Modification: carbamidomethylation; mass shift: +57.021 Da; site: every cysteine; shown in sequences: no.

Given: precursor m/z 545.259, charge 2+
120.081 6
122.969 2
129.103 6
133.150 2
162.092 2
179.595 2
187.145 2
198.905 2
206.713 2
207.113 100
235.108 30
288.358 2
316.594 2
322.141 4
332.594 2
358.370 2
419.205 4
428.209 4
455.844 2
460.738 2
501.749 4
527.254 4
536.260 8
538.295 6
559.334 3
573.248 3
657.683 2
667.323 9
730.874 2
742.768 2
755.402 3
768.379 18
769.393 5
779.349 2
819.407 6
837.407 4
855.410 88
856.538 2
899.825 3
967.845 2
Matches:
* SFSTEK(+100.02)YK: fairly high, 85%
* SFSTEKYK(+100.02): very low, 15%
Chemical formula: C49H72N10O18
Backbone bonds with an ion: 5 of 7
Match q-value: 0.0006
Protein match: Citrate synthase, mitochondrial (CIT1, P00890)
Position in protein: 462-469
Organism: Saccharomyces cerevisiae
Marked peaks (top candidate): 538.30 (y(3)) | 667.32 (y(4)) | 768.38 (y(5)) | 855.41 (y(6)) | 428.21 (y(6)++) | 501.75 (y(7)++) | 235.11 (b(2)) | 322.14 (b(3)) | 129.10 (y(1)-H2O) | 837.41 (y(6)-H2O) | 419.21 (y(6)-H2O++) | 207.11 (a(2)) | 536.26 (p-H2O++) | 120.08 (Imm-F)

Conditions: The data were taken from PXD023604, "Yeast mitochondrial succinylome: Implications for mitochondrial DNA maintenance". This sample is of Saccharomyces cerevisiae origin. Sample details: material: mitochondria (mitoplasts); genotype: wild type; extract: anti-succinyllysine enrichment. The protease used was trypsin. Acquisition: HCD on LTQ Orbitrap Elite.